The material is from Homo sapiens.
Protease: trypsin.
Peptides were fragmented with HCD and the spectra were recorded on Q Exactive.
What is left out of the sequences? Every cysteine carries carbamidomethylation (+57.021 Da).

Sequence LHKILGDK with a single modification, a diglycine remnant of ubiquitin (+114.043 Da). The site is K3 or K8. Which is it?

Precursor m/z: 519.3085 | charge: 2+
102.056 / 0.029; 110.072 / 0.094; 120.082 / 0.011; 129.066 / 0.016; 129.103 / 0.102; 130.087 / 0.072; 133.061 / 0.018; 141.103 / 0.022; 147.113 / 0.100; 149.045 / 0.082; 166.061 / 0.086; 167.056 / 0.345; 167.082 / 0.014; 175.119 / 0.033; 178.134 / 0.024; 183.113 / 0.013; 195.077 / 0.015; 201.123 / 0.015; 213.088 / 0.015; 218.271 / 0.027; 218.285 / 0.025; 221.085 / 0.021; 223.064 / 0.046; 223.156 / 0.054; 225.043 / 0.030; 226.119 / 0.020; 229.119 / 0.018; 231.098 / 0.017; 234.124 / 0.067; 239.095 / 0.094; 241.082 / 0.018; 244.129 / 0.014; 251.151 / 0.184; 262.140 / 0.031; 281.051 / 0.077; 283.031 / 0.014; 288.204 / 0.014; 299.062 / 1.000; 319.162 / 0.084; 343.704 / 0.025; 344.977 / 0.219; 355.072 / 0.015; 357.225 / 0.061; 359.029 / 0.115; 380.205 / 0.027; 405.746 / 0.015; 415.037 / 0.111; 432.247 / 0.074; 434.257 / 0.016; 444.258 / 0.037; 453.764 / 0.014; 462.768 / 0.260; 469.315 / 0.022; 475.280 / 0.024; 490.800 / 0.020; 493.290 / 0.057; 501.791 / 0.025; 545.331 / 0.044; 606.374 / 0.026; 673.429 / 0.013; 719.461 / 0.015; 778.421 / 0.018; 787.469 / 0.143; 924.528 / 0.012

The site that agrees with y1 at 147.113, y3 at 319.162 and y4 at 432.247 is K3 and not K8. It sits on K3: LHK(gg)ILGDK.

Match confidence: 99%
Peak assignments: {"110.072": "H immonium", "129.103": "y1-H2O", "130.087": "y1-NH3", "147.113": "y1", "223.156": "a2", "244.129": "y2-H2O", "251.151": "b2", "262.140": "y2", "319.162": "y3", "432.247": "y4", "453.764": "y7-H2O++", "462.768": "y7++", "469.315": "internal K(gg)IL", "475.280": "b3-H2O", "493.290": "b3", "545.331": "y5", "606.374": "b4", "719.461": "b5", "787.469": "y6", "924.528": "y7"}